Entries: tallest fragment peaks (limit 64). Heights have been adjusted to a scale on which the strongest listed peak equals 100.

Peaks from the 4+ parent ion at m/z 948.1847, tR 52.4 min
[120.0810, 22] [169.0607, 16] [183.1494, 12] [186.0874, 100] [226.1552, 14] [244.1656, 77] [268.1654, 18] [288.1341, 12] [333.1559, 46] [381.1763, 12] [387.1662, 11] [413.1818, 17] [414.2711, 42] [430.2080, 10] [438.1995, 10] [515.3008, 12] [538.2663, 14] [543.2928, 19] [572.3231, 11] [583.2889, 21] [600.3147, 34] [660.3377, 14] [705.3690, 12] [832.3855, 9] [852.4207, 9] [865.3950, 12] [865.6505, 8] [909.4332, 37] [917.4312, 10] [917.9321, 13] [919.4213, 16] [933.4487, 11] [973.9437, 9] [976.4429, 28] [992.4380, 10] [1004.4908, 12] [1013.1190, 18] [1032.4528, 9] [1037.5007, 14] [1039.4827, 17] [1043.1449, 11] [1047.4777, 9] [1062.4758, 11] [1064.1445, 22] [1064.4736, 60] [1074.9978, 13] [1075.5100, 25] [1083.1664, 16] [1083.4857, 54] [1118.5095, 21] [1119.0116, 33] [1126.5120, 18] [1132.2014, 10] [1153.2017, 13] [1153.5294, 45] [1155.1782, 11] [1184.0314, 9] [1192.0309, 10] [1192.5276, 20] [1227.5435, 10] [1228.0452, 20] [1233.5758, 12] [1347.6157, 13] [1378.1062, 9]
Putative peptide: ANFPLGPGPEGPMAAM(ox)SAMEPHHVNGSLGSGDMDGLPK
ID confidence: 65%
Not ruled out: ANFPLGPGPEGPM(ox)AAMSAMEPHHVNGSLGSGDMDGLPK - 25%; ANFPLGPGPEGPMAAMSAM(ox)EPHHVNGSLGSGDMDGLPK - 5%
Positional isomers that this scan does not fully resolve.
Source protein: Single-stranded DNA-binding protein 4 (SSBP4, Q9BWG4)
Position in protein: 303-340
Neutral mass: 3788.710 Da
Matched peaks (top candidate): b2 186.0874 | y2 244.1656 | y32^3 M+1 1064.4736 | b3 333.1559 | y35^3 M+1 1153.5294 | y4 414.2711 | y18^2 909.4332 | b6 600.3147 | y22^2 M+1 1119.0116 | y10 976.4429 | y32^3 1064.1445 | immonium F 120.0810 | b6-NH3 583.2889 | y22^2 1118.5095 | y23^2 M+1 1192.5276 | y24^2 M+1 1228.0452 | b5 543.2928 | internal PLG 268.1654 | b4-NH3 413.1818 | y20^2 1039.4827 | b2-NH3 169.0607 | y9 919.4213 | b11 1037.5007 | y6 660.3377 | y2-H2O 226.1552 | y35^3 1153.2017 | y21^2 1074.9978 | y14 1347.6157 | internal PGPE 381.1763 | y13 1233.5758 | a5 515.3008 | a6 572.3231 | b4 430.2080 | internal PGPEG 438.1995 | y24^2 1227.5435 | y23^2 1192.0309 | y19^2 973.9437 | y8 832.3855

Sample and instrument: The sample was obtained from Homo sapiens. Digestion: trypsin. Note that fragmentation was by HCD.